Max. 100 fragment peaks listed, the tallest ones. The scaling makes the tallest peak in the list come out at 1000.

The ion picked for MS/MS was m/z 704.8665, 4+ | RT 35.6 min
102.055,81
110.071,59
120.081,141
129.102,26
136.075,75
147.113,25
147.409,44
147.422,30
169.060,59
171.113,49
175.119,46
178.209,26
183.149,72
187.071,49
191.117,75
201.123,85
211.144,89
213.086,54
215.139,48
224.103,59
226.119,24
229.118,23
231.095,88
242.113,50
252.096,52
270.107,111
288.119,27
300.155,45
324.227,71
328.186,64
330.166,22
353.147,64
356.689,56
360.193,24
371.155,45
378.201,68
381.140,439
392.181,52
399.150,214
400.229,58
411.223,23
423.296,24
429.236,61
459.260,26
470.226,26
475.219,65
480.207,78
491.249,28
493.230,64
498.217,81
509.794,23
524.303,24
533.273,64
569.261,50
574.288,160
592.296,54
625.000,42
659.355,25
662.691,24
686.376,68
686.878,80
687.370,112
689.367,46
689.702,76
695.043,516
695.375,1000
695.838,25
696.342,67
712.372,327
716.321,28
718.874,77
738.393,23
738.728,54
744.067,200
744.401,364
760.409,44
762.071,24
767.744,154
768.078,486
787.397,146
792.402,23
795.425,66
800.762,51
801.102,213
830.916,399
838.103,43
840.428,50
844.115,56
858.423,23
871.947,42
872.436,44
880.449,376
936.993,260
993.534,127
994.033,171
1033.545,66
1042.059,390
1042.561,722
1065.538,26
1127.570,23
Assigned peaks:
m/z 175.119: y1
m/z 400.229: y3
m/z 712.372: y6
m/z 356.689: y6++
m/z 840.428: y7
m/z 1065.538: y9
m/z 533.273: y9++
m/z 718.874: y12++
m/z 787.397: y13++
m/z 830.916: y14++
m/z 880.449: y15++
m/z 936.993: y16++
m/z 625.000: y16+++
m/z 993.534: y17++
m/z 662.691: y17+++
m/z 1042.059: y18++
m/z 695.043: y18+++
m/z 744.067: y19+++
m/z 767.744: y20+++
m/z 800.762: y21+++
m/z 187.071: b2
m/z 288.119: b3
m/z 871.947: y15-NH3++
m/z 1033.545: y18-NH3++
m/z 169.060: b2-H2O
m/z 270.107: b3-H2O
m/z 399.150: b4-H2O
m/z 498.217: b5-H2O
m/z 569.261: b6-H2O
m/z 716.321: b7-H2O
m/z 102.055: a1
m/z 171.113: internal VA
m/z 183.149: internal PL-CO
m/z 201.123: internal EV-CO
m/z 211.144: internal PL
m/z 213.086: internal TE-H2O
m/z 226.119: internal QP
m/z 229.118: internal EV
m/z 231.095: internal TE
m/z 300.155: internal EVA
m/z 324.227: internal PLL
m/z 330.166: internal TEV
m/z 423.296: internal PLLV
m/z 110.071: immonium H
m/z 120.081: immonium F
m/z 695.375: y18+++ M+1
m/z 744.401: y19+++ M+1
m/z 872.436: y15-NH3++ M+1
m/z 994.033: y17++ M+1
m/z 1042.561: y18++ M+1
Top candidate: EGTEVAFPLLVSHRSQPQQPSQPQR
Estimated confidence: 0.99
Next best: none close
Modified residues: none
Elemental formula: C122H194N38O39
Calculated mass: 2815.4365 Da
Mass error: +0.1 ppm
Explained intensity: 68%
Bonds covered: 17 of 24
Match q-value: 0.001
Measured neutral mass: 2815.437 Da
Specificity: one end was not made by the enzyme

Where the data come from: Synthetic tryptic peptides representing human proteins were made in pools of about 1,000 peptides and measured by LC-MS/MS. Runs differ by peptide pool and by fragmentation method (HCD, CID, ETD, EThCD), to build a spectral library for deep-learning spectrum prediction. Which instrument and fragmentation? Orbitrap Fusion ETD and HCD. The peptides are synthetic standards.